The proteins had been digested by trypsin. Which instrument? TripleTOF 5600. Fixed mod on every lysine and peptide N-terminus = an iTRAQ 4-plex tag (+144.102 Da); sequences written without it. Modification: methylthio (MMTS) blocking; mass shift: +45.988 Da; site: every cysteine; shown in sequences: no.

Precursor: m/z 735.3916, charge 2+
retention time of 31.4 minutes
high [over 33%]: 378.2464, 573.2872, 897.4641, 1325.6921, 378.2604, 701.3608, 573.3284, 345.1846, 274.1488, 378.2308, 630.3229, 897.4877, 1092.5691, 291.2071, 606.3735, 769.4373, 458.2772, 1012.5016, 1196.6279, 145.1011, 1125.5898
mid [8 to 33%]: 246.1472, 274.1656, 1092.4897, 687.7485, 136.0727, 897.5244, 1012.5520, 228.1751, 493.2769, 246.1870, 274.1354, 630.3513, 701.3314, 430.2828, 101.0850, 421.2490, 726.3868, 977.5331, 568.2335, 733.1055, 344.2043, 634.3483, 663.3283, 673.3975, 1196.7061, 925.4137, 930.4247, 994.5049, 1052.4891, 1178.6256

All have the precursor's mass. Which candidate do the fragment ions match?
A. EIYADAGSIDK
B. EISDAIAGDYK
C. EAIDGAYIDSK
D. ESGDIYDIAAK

C
b and y ions matched in the spectrum: 2 for A, 2 for B, 11 for C and 2 for D.

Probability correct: 99%
Peak identities: 378.2464 [y2+ +SK]; 493.2769 [y3+ +D]; 897.4877 [y7+]; 1012.5016 [y8+ +D]; 1125.5898 [y9+ +I]; 1196.6279 [y10+ +A]; 274.1488 [b1+ +E]; 345.1846 [b2+ +A]; 458.2772 [b3+ +I]; 630.3229 [b5+ +DG]; 701.3608 [b6+ +A]; 994.5049 [y8-H2O+]; 1178.6256 [y10-H2O+]; 430.2828 [a3+]; 726.3868 [precursor-H2O++]